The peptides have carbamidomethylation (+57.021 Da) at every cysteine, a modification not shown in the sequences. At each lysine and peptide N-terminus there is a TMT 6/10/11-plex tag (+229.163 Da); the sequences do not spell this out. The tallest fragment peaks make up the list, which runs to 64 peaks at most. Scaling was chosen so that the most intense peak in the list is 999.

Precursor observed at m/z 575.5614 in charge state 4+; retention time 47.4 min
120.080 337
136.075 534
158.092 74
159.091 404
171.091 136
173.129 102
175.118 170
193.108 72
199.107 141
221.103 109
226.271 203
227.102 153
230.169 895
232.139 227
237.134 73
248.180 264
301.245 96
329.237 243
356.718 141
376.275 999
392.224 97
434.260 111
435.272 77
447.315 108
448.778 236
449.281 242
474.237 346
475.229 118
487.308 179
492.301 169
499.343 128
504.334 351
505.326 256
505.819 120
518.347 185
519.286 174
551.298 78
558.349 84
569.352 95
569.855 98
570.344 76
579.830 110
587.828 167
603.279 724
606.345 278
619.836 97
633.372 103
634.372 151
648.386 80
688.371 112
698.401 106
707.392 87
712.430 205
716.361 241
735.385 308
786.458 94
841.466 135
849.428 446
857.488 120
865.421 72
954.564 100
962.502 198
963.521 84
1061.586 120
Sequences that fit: {"VYNENLVHM[Oxidation]IEHAQK": "very high"}
Mods: oxidation on M9; Molecular formula: C96[13C]8H165N25[15N]2O29S; Cleavages seen: 13 of 14; Protein's organism: Homo sapiens; Precursor neutral mass: 2298.216 Da
Interpreted peaks:
y1	376.28
y2	504.33
y4	712.43
y4++	356.72
y5	841.47
y6	954.56
y7++	551.30
y8++	619.84
b1	329.24
b2	492.30
b3	606.35
b4	735.39
b5	849.43
b6	962.50
b7	1061.59
y2-NH3	487.31
y3-NH3	558.35
y8-CH4SO++	587.83
a1	301.25
a4	707.39
immonium Y	136.08
whole tag	230.17

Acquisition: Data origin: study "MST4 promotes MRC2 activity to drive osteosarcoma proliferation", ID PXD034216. Species sampled: Homo sapiens. Experimental condition: strain: SaOS-2; material: osteosarcoma cells; tmt mix: MST4 overexpression and empty vector control, three replicates each. The protease here was trypsin. Fragment spectra were generated by HCD and measured on Orbitrap Fusion.